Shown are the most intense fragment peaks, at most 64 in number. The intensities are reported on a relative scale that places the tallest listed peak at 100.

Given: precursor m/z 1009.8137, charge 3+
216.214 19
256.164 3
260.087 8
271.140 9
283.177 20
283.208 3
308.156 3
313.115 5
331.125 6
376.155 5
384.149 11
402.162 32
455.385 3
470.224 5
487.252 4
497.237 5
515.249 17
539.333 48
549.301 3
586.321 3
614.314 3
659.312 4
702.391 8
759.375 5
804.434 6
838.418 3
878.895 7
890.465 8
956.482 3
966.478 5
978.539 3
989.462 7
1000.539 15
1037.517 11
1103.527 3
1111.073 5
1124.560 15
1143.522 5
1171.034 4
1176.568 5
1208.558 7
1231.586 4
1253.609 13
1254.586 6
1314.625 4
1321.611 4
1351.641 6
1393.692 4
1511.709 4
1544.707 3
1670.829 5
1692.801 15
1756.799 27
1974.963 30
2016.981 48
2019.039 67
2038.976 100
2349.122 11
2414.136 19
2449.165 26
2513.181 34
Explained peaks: 2038.976 (y18), 539.333 (y5), 2513.181 (y22), 402.162 (b5), 1974.963 (y18-CH4SO), 1756.799 (y15), 283.177 (int. PGK), 2414.136 (y21), 515.249 (b6), 1124.560 (y10), 1692.801 (y15-CH4SO), 1253.609 (y11), 384.149 (b5-H2O), 702.391 (y6), 890.465 (y8), 260.087 (b3), 989.462 (b10), 878.895 (y15(2+)), 1254.586 (b13-NH3), 1351.641 (b14-NH3), 331.125 (b4), 497.237 (b6-H2O), 313.115 (b4-H2O), 376.155 (int. VEM[+15.9949]), 1143.522 (b12), 487.252 (a6), 256.164 (int. AAI), 614.314 (b7), 586.321 (a7)
Sequences that fit: {"SGDAAIVEM[+15.9949]VPGKPM[+15.9949]C[+57.0215]VESFSTYPPLGR": 0.90}
Molecular formula: C131H207N33O43S3
Explained intensity: 61%
Backbone bonds with an ion: 13 of 27
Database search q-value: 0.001
From protein: Elongation factor 1-alpha (eef1a, Q92005)
Position in protein: 396-423
Protein's organism: Danio rerio

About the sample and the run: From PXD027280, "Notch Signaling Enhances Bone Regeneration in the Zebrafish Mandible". Organism: Danio rerio. Conditions of this sample: material: regenerating mandible tissue. enzyme=trypsin. Analysis was carried out on Q Exactive HF. The peak lists were processed by MaxQuant, which moves fragments of known charge to their 1+ m/z.